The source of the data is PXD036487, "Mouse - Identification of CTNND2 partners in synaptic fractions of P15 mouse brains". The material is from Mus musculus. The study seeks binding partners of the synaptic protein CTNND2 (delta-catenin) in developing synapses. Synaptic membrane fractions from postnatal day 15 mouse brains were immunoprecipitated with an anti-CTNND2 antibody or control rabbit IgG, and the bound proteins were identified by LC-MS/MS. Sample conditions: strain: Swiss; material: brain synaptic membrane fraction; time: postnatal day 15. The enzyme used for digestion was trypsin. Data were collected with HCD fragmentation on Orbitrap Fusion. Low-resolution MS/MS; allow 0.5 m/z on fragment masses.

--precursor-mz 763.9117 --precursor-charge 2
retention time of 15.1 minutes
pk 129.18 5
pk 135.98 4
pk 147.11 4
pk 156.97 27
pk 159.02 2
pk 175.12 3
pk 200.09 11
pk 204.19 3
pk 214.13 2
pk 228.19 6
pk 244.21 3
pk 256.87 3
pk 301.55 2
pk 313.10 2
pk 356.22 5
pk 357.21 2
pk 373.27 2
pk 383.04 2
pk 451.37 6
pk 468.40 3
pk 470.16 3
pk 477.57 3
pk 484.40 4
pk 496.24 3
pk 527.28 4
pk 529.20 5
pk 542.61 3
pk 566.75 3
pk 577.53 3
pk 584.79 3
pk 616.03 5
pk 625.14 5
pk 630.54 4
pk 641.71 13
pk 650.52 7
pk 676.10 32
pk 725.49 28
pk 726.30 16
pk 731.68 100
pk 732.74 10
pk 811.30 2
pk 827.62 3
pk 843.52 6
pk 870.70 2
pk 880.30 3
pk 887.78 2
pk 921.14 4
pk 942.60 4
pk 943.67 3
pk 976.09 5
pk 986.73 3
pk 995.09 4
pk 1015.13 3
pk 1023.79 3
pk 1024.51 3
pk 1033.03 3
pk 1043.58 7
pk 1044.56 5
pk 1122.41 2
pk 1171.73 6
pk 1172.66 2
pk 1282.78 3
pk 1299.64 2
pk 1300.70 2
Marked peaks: 147.11 = y1 +K; 373.27 = y3 +PE; 470.16 = y4 +P; 527.28 = y5 +G; 843.52 = y8 +STK; 942.60 = y9 +V; 1043.58 = y10 +T; 1171.73 = y11 +Q; 650.52 = y12(2+) +Q; 228.19 = b2 +NI; 484.40 = b4 +QQ; 129.18 = y1-H2O; 1282.78 = y12-NH3; 641.71 = y12-H2O(2+); 200.09 = a2; 943.67 = y9 isotope; 1044.56 = y10 isotope; 1172.66 = y11 isotope
Assignment: NIQQTVSTKGPPEK (confidence 0.99)
Mods: none
Mass error: -0.8 ppm
Explained intensity: 22%
Bond coverage: 9 of 13
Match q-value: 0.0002
From protein: Mediator of RNA polymerase II transcription subunit 6 (Med6, Q921D4)
Observed mass: 1525.809 Da
Order not shown by the fragments: N1-I2, S7-K9, P12-E13